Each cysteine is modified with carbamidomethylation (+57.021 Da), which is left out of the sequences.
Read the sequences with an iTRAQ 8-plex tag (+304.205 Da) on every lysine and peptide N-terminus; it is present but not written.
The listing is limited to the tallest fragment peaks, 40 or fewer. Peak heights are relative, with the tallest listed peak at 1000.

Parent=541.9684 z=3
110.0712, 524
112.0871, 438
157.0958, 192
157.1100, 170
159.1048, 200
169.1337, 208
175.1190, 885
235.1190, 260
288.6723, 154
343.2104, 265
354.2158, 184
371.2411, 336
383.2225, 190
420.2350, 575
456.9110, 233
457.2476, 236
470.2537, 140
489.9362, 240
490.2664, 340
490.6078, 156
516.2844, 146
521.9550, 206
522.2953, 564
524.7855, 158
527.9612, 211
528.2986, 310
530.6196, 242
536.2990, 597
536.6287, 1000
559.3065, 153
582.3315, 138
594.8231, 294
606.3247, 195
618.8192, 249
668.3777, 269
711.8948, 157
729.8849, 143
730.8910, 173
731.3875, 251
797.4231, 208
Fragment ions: 110.07 -> immonium H; 112.09 -> immonium R-NH3; 157.11 -> y1-H2O; 175.12 -> y1; 235.12 -> int. PH; 288.67 -> b2²⁺; 343.21 -> y6²⁺; 354.22 -> y3-NH3; 371.24 -> y3; 420.24 -> b1; 470.25 -> b5²⁺; 524.79 -> y9²⁺; 536.30 -> prec-NH3³⁺; 536.63 -> prec-NH3³⁺+i; 559.31 -> b2-NH3; 618.82 -> b8-NH3²⁺; 668.38 -> y6-NH3; 797.42 -> y7-NH3
Shortlist:
1. DRPHEGTRPVR | fairly high, 95%
Elemental formula: C61[13C]7H114N25[15N]O20 | Mass error: -4.6 ppm | Explained intensity: 57% | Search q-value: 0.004 | Observed mass: 1622.883 Da | Order taken from the database: P3-E5, G6-R8, P9-V10

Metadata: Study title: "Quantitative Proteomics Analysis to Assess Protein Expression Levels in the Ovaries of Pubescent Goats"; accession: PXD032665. Taxonomy: Capra hircus. Sample details: strain: Anhui white goat; material: ovary; itraq mix: prepubertal and pubertal ovaries. The protease used was trypsin. Data were collected on Q Exactive HF.